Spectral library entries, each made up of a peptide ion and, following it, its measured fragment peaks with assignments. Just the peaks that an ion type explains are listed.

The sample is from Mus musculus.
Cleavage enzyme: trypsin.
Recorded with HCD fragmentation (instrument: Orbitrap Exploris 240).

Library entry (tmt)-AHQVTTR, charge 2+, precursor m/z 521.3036
110.071 / 92 = H immonium
112.087 / 19 = R-NH3 immonium
158.092 / 18 = y1-NH3
175.119 / 100 = y1
230.170 / 42 = tag ion
273.212 / 22 = a1
301.207 / 29 = b1
360.188 / 9 = y3-NH3
374.719 / 19 = b5-H2O++
377.214 / 14 = y3
438.266 / 53 = b2
476.280 / 10 = y4
512.792 / 16 = p-NH3++
566.324 / 49 = b3
604.340 / 18 = y5
637.397 / 10 = a4
665.393 / 33 = b4
741.398 / 36 = y6
766.439 / 18 = b5
Match probability: 99%

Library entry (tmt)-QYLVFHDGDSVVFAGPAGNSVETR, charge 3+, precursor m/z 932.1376
110.071 / 62 = H immonium
120.081 / 28 = F immonium
136.076 / 7 = Y immonium
159.113 / 8 = SV-CO internal
175.119 / 21 = y1
187.108 / 7 = SV internal
230.170 / 47 = tag ion
253.093 / 9 = HD internal
276.167 / 22 = y2
358.229 / 10 = b1
425.142 / 11 = HDGD internal
465.737 / 6 = y9++
509.289 / 11 = b6++
521.292 / 17 = b2
566.803 / 43 = b7++
595.315 / 15 = b8++
634.376 / 38 = b3
643.822 / 6 = b9-H2O++
652.827 / 72 = b9++
687.338 / 100 = y6-H2O
696.343 / 70 = b10++
733.444 / 76 = b4
736.872 / 35 = b11-H2O++
745.878 / 17 = b11++
762.372 / 14 = y7
795.409 / 17 = b12++
833.409 / 9 = y8
852.519 / 7 = a5
880.514 / 55 = b5
930.464 / 39 = y9
987.486 / 70 = y10
1058.522 / 47 = y11
1205.591 / 63 = y12
Match probability: 99%